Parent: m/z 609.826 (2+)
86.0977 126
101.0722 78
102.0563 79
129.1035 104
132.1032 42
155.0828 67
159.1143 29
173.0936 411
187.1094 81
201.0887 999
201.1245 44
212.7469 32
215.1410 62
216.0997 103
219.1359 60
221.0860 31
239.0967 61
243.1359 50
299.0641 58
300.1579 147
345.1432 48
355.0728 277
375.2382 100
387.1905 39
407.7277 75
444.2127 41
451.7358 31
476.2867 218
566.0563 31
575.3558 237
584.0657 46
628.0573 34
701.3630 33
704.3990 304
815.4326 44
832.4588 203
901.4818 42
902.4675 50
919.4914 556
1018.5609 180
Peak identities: {"132.1032": "y1", "219.1359": "y2", "375.2382": "y3", "476.2867": "y4", "575.3558": "y5", "704.3990": "y6", "832.4588": "y7", "919.4914": "y8", "1018.5609": "y9", "201.0887": "b2", "300.1579": "b3", "387.1905": "b4", "201.1245": "y2-H2O", "815.4326": "y7-NH3", "407.7277": "y7-H2O(2+)", "901.4818": "y8-H2O", "902.4675": "y8-NH3", "451.7358": "y8-NH3(2+)", "173.0936": "a2", "159.1143": "VS-CO internal", "187.1094": "VS internal", "216.0997": "SQ internal", "345.1432": "SQE internal", "444.2127": "EVSQ internal", "86.0977": "imm. L/I", "101.0722": "imm. Q", "102.0563": "imm. E"}
Best candidate: AEVSQEVTRSL
Certainty: 99%
Not ruled out: nothing close
PTMs: none
Molecular formula: C50H87N15O20
Monoisotopic mass: 1217.6252 Da
Explained intensity: 83%
From protein: Syntaxin-binding protein 1 (STXBP1, P61764)
Protein positions: 297-307
Species: Homo sapiens
Measured neutral mass: 1217.637 Da
Order not fixed by the main ion series: A1-E2

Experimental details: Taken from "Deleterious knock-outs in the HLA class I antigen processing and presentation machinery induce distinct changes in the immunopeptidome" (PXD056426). The specimen is from Homo sapiens. Experimental condition: strain: HAP1; material: cultured cells; extract: HLA class I immunopeptides (W6/32 immunoprecipitation). The experiment did not involve protease digestion of the sample. Spectra were acquired by HCD fragmentation; the instrument was Q Exactive HF.